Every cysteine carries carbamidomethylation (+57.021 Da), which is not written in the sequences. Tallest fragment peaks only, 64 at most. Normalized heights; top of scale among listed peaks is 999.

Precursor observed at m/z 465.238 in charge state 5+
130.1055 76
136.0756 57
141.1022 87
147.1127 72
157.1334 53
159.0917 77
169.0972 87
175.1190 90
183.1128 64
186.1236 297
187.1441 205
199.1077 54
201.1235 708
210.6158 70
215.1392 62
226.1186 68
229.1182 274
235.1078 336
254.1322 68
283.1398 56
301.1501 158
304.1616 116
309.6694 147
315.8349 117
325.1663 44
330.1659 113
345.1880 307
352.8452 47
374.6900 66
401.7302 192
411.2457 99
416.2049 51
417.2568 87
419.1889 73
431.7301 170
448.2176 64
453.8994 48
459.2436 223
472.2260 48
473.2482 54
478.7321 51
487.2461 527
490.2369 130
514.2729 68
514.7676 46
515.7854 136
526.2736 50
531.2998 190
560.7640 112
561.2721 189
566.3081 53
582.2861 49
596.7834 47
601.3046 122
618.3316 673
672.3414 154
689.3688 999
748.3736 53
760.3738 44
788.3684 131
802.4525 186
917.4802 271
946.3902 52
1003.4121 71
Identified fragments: {"y6": 689.37, "int LD-CO": 201.12, "y5": 618.33, "b9++": 487.25, "int FS": 235.11, "y6++": 345.19, "b2": 186.12, "int LD": 229.12, "y8": 917.48, "y8++": 459.24, "int TL-CO": 187.14, "y7++": 401.73, "y4": 531.30, "y7": 802.45, "b3": 301.15, "y6-NH3": 672.34, "y5++": 309.67, "y9++": 515.79, "y5-NH3": 601.30, "int TLD": 330.17, "b10++": 560.76, "y3": 417.26, "b2-NH3": 169.10, "y1": 147.11, "y4-NH3": 514.27, "int PQ": 226.12, "b7++": 374.69, "b4": 448.22, "int TL": 215.14, "b3-H2O": 283.14, "y10++": 566.31, "b7": 748.37, "b9-NH3++": 478.73, "int SNNR": 472.23, "b9+++": 325.17}
Putative peptide: GKDFSGRPQM[Oxidation]ATLDIASNNRK
Confidence: 0.99
Mods: oxidation on M10 | Calculated monoisotopic mass: 2321.1546 Da | Species: Homo sapiens | Order not fixed by the main ion series: G1-K2, S5-R7, P8-Q9, N19-R20

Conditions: Taxonomy: Homo sapiens. Recorded for this sample: clinical group: histologically normal; time: fetal; material: ovary; extract: SDS-PAGE gel protein fractionation; method: gel fractionation, LTQ Orbitrap Velos; fraction: 13. Peptides were produced with trypsin as the protease. Fragmentation method: HCD.